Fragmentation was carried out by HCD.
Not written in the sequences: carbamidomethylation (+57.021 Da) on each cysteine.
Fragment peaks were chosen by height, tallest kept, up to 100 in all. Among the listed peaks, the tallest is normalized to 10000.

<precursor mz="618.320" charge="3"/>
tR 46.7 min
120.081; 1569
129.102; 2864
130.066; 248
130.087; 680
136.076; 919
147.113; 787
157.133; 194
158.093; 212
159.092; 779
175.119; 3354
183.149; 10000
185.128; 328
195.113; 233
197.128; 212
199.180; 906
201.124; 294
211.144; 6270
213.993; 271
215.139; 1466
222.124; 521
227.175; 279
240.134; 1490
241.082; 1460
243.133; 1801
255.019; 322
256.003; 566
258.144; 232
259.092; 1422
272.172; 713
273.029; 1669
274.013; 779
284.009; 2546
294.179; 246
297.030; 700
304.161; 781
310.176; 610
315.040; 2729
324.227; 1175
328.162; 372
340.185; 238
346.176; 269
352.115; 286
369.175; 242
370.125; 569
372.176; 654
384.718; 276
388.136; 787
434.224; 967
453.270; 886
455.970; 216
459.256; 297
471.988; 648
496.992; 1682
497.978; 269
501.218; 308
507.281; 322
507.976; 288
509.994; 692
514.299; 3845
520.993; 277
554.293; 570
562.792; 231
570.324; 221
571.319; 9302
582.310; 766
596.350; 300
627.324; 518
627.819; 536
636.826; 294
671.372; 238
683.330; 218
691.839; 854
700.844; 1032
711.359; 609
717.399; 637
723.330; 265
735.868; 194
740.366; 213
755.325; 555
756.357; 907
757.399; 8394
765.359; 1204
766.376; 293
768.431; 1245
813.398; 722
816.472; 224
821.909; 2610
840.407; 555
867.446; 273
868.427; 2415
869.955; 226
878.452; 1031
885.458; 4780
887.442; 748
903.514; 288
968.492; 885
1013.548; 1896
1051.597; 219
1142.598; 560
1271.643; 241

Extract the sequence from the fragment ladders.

With a charge of 3+, the precursor at m/z 618.320 amounts to 1851.938 Da as a neutral molecule.

The y series is read from the C-terminus and starts from water plus a proton (19.018):
y1 175.119: +156.101 = R
y2 304.161: +129.042 = E
y4 514.299: +210.138 = maybe L/I + P; order not shown
y5 571.319: +57.020 = G
y6 757.399: +186.080 = W
y7 885.458: +128.059 = Q
y8 1013.548: +128.090 = K
y9 1142.598: +129.050 = E
y10 1271.643: +129.045 = E
Delta mass, final y ion to intact peptide (MH+): 581.30 = a gap, left open

Starting from a proton (1.007), the b series reads from the N-terminus:
b2 211.144: +210.137 = maybe L/I + P; order not shown
b3 324.227: +113.083 = L/I
b4 453.270: +129.043 = E
b5 582.310: +129.040 = E
b6 711.359: +129.049 = E
b7 840.407: +129.048 = E
b8 968.492: +128.085 = K

Result: [gap 210.137]LEEEEKQWG[gap 210.138]ER, incomplete where a mass is shown. Leu and Ile weigh the same, so both are written L.

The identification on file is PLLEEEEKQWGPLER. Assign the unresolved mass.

- PL: calculated 210.137, observed 210.137
- PL: calculated 210.137, observed 210.138
The whole peptide comes to 1851.937 Da, against 1851.938 measured.

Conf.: 0.99
Fragment assignments:
158.093: y1-NH3
159.092: imm. W
175.119: y1
183.149: a2
199.180: int LL-CO
211.144: b2
215.139: int LE-CO
227.175: int LL
240.134: int EK-H2O
241.082: int EE-H2O
243.133: int LE
258.144: int EK
259.092: int EE
304.161: y2
324.227: b3
340.185: int PLE
370.125: int EEE-H2O
372.176: int LEE
388.136: int EEE
434.224: y7-H2O(2+)
453.270: b4
501.218: int LEEE
507.281: y8(2+)
514.299: y4
554.293: y5-NH3
562.792: y9-H2O(2+)
571.319: y5
582.310: b5
627.324: y10-H2O(2+)
627.819: y10-NH3(2+)
691.839: y11-H2O(2+)
700.844: y11(2+)
711.359: b6
740.366: y6-NH3
756.357: y12-H2O(2+)
757.399: y6
765.359: y12(2+)
813.398: y13-NH3(2+)
821.909: y13(2+)
840.407: b7
867.446: y7-H2O
868.427: y7-NH3
878.452: y14(2+)
885.458: y7
968.492: b8
1013.548: y8
1142.598: y9
1271.643: y10